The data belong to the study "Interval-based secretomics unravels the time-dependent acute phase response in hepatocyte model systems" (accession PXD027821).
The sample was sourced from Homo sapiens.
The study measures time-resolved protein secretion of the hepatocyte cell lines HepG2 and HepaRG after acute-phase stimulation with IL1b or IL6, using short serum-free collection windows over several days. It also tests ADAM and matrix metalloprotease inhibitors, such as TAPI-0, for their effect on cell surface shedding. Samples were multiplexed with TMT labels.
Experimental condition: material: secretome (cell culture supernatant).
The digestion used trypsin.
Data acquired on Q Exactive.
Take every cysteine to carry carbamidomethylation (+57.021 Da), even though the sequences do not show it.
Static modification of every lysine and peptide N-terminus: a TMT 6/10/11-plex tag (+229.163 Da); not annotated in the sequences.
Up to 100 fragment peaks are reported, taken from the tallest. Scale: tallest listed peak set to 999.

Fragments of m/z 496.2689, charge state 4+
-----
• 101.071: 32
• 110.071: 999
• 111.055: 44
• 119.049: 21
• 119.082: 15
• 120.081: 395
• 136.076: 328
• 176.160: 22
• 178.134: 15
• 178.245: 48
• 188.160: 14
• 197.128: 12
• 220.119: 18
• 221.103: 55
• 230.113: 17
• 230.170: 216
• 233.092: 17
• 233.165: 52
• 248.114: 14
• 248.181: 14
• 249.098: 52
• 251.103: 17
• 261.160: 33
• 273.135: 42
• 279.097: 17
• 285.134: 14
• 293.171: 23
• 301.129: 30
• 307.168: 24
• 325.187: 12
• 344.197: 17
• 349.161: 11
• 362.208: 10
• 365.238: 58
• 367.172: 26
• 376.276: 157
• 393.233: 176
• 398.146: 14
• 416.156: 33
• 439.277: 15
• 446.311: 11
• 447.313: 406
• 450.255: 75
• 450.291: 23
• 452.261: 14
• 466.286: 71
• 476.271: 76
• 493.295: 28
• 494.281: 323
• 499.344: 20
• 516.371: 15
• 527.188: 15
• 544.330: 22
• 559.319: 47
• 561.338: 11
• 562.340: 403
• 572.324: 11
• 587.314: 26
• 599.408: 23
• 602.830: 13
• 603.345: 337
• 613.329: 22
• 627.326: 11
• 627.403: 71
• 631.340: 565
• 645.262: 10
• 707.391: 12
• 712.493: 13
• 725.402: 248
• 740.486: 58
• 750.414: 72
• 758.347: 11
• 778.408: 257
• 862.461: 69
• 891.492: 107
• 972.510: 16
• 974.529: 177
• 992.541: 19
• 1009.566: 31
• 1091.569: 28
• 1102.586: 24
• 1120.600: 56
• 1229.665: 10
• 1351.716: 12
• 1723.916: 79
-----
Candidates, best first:
  YTHFLTQHYDAK [99%]
Mods: only the fixed ones
Formula: C87[13C]8H138N20[15N]2O24
Mass error: +0.1 ppm
Share of listed intensity explained: 85%
Bonds covered: 11 of 11
Observed mass: 1981.046 Da
Peak annotations:
376.276  y1
447.313  y2
562.340  y3
725.402  y4
862.461  y5
1091.569  y7
602.830  y8^2
1351.716  y9
393.233  b1
494.281  b2
631.340  b3
778.408  b4
891.492  b5
992.541  b6
1120.600  b7
544.330  y3-H2O
707.391  y4-H2O
972.510  y6-H2O
476.271  b2-H2O
613.329  b3-H2O
307.168  b3-H2O^2
974.529  b6-H2O
1102.586  b7-H2O
365.238  a1
466.286  a2
603.345  a3
750.414  a4
230.113  internal TQ
233.165  internal FL-CO
251.103  internal YD-CO
261.160  internal FL
273.135  internal HY-CO
279.097  internal YD
285.134  internal HF
301.129  internal HY
344.197  internal FLT-H2O
349.161  internal TQH-H2O
362.208  internal FLT
367.172  internal TQH
416.156  internal HYD
101.071  Imm-Q
110.071  Imm-H
120.081  Imm-F
136.076  Imm-Y
230.170  tag ion